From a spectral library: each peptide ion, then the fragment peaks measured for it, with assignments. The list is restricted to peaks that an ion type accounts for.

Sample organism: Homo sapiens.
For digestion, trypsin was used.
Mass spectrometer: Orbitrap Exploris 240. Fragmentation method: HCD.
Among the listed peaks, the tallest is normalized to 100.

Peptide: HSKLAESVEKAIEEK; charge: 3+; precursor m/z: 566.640
moz=102.055 | RelativeIntensity=24 | ion=imm E
moz=110.072 | RelativeIntensity=100 | ion=imm H
moz=129.102 | RelativeIntensity=100 | ion=y1-H2O
moz=130.086 | RelativeIntensity=34 | ion=y1-NH3
moz=147.113 | RelativeIntensity=43 | ion=y1
moz=157.133 | RelativeIntensity=24 | ion=int. LA-CO
moz=173.092 | RelativeIntensity=14 | ion=int. AE-CO
moz=185.129 | RelativeIntensity=26 | ion=int. LA
moz=201.087 | RelativeIntensity=17 | ion=int. AE
moz=215.139 | RelativeIntensity=29 | ion=int. IE-CO
moz=225.098 | RelativeIntensity=30 | ion=b2
moz=243.134 | RelativeIntensity=26 | ion=int. IE
moz=258.145 | RelativeIntensity=39 | ion=y2-H2O
moz=259.092 | RelativeIntensity=9 | ion=int. EE
moz=276.155 | RelativeIntensity=27 | ion=y2
moz=314.171 | RelativeIntensity=10 | ion=int. LAE
moz=335.183 | RelativeIntensity=7 | ion=b3-H2O
moz=372.175 | RelativeIntensity=10 | ion=int. IEE
moz=387.187 | RelativeIntensity=19 | ion=y3-H2O
moz=405.197 | RelativeIntensity=12 | ion=y3
moz=443.213 | RelativeIntensity=7 | ion=int. AIEE
moz=448.266 | RelativeIntensity=7 | ion=b4-H2O
moz=516.782 | RelativeIntensity=10 | ion=y9^2
moz=518.282 | RelativeIntensity=10 | ion=y4
moz=560.636 | RelativeIntensity=22 | ion=precursor-H2O^3
moz=571.308 | RelativeIntensity=14 | ion=y5-H2O
moz=581.813 | RelativeIntensity=7 | ion=b11-H2O^2
moz=589.319 | RelativeIntensity=33 | ion=y5
moz=666.352 | RelativeIntensity=9 | ion=b6
moz=673.366 | RelativeIntensity=8 | ion=y12^2
moz=717.415 | RelativeIntensity=21 | ion=y6
moz=737.407 | RelativeIntensity=14 | ion=y13^2
moz=753.388 | RelativeIntensity=7 | ion=b7
moz=780.925 | RelativeIntensity=11 | ion=y14^2
moz=828.450 | RelativeIntensity=9 | ion=y7-H2O
moz=846.457 | RelativeIntensity=24 | ion=y7
moz=945.516 | RelativeIntensity=7 | ion=y8
moz=981.499 | RelativeIntensity=8 | ion=b9
Conf.: 99%

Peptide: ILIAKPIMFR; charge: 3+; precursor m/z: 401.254
moz=157.134 | RelativeIntensity=6 | ion=int. IA-CO
moz=158.092 | RelativeIntensity=2 | ion=y1-NH3
moz=175.119 | RelativeIntensity=10 | ion=y1
moz=183.149 | RelativeIntensity=6 | ion=int. PI-CO
moz=185.128 | RelativeIntensity=3 | ion=int. IA
moz=199.180 | RelativeIntensity=48 | ion=a2
moz=200.139 | RelativeIntensity=26 | ion=int. AK
moz=211.144 | RelativeIntensity=8 | ion=int. PI
moz=227.175 | RelativeIntensity=14 | ion=b2
moz=251.120 | RelativeIntensity=2 | ion=int. MF-CO
moz=279.116 | RelativeIntensity=2 | ion=int. MF
moz=298.212 | RelativeIntensity=2 | ion=int. LIA
moz=305.160 | RelativeIntensity=3 | ion=y2-NH3
moz=313.223 | RelativeIntensity=1 | ion=int. IAK
moz=322.186 | RelativeIntensity=2 | ion=y2
moz=332.185 | RelativeIntensity=8 | ion=y5^2
moz=342.185 | RelativeIntensity=4 | ion=int. PIM
moz=387.719 | RelativeIntensity=2 | ion=y6-NH3^2
moz=396.234 | RelativeIntensity=5 | ion=y6^2
moz=436.203 | RelativeIntensity=4 | ion=y3-NH3
moz=453.227 | RelativeIntensity=9 | ion=y3
moz=488.289 | RelativeIntensity=1 | ion=y8^2
moz=544.833 | RelativeIntensity=2 | ion=y9^2
moz=566.313 | RelativeIntensity=8 | ion=y4
moz=646.339 | RelativeIntensity=7 | ion=y5-NH3
moz=663.364 | RelativeIntensity=100 | ion=y5
moz=791.457 | RelativeIntensity=13 | ion=y6
moz=862.496 | RelativeIntensity=22 | ion=y7
Conf.: 99%

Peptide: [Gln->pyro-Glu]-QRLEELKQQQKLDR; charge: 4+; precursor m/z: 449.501
moz=101.071 | RelativeIntensity=26 | ion=imm Q
moz=102.055 | RelativeIntensity=31 | ion=imm E
moz=112.087 | RelativeIntensity=10 | ion=imm R-NH3
moz=158.093 | RelativeIntensity=8 | ion=y1-NH3
moz=175.119 | RelativeIntensity=82 | ion=y1
moz=257.124 | RelativeIntensity=8 | ion=int. QQ
moz=268.140 | RelativeIntensity=33 | ion=b2
moz=290.145 | RelativeIntensity=34 | ion=y2
moz=321.682 | RelativeIntensity=8 | ion=y5-NH3^2
moz=353.228 | RelativeIntensity=11 | ion=a3
moz=381.224 | RelativeIntensity=25 | ion=b3
moz=385.219 | RelativeIntensity=11 | ion=y3-H2O
moz=386.235 | RelativeIntensity=19 | ion=y9^3
moz=403.230 | RelativeIntensity=94 | ion=y3
moz=445.245 | RelativeIntensity=36 | ion=precursor-NH3^4
moz=445.495 | RelativeIntensity=28 | ion=precursor-NH3^4+i
moz=458.255 | RelativeIntensity=12 | ion=y7^2
moz=482.272 | RelativeIntensity=17 | ion=a4
moz=495.772 | RelativeIntensity=12 | ion=b8-H2O^2
moz=496.270 | RelativeIntensity=14 | ion=b8-H2O^2+i
moz=504.779 | RelativeIntensity=16 | ion=b8^2
moz=510.267 | RelativeIntensity=58 | ion=b4
moz=513.790 | RelativeIntensity=18 | ion=y8-NH3^2
moz=522.303 | RelativeIntensity=34 | ion=y8^2
moz=531.325 | RelativeIntensity=40 | ion=y4
moz=560.299 | RelativeIntensity=8 | ion=b9-NH3^2
moz=568.810 | RelativeIntensity=9 | ion=b9^2
moz=578.844 | RelativeIntensity=7 | ion=y9^2
moz=611.315 | RelativeIntensity=27 | ion=a5
moz=639.310 | RelativeIntensity=100 | ion=b5
moz=642.362 | RelativeIntensity=12 | ion=y5-NH3
moz=659.385 | RelativeIntensity=11 | ion=y5
moz=724.397 | RelativeIntensity=12 | ion=a6
moz=752.394 | RelativeIntensity=35 | ion=b6
moz=787.440 | RelativeIntensity=12 | ion=y6
moz=880.491 | RelativeIntensity=15 | ion=b7
moz=915.493 | RelativeIntensity=10 | ion=y7
Conf.: 99%